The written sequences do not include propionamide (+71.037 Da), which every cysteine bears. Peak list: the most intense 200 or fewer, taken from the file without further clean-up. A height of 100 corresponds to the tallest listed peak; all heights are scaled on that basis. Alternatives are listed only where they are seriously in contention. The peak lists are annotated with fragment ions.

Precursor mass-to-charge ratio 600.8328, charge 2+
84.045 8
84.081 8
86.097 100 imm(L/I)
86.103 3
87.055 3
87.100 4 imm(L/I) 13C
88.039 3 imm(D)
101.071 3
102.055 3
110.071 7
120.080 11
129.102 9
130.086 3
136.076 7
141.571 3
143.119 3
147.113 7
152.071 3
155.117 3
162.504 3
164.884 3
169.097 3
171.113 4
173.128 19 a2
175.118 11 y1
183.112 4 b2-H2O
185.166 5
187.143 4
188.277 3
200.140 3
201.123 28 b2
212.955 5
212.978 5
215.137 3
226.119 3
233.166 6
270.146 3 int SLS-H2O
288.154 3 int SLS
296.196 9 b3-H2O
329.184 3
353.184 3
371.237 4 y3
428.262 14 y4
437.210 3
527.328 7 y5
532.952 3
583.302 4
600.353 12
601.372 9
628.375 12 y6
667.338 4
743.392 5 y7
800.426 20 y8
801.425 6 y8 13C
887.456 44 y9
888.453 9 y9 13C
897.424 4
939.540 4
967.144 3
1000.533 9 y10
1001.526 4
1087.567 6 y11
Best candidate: LSLSGDTVGPVR, confident
Modified residues: none
Elemental formula: C51H89N15O18
Theoretical neutral mass: 1199.6510 Da
Precursor mass error: +0.0 ppm
Matched intensity: 63%
Bond coverage: 10 of 11
From protein: F-box/LRR-repeat protein 8 (FBXL8, Q08DG4)
Location: 282-293
Taxon: Bos taurus
Observed mass: 1199.651 Da

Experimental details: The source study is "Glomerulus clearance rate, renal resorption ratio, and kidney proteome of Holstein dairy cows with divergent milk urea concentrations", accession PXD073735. Source organism: Bos taurus. Recorded for this sample: strain: German Holstein; material: kidney cortex and medulla; medium: total mixed ration, 15% crude protein. Cleaved with trypsin. The data come from Q Exactive HF.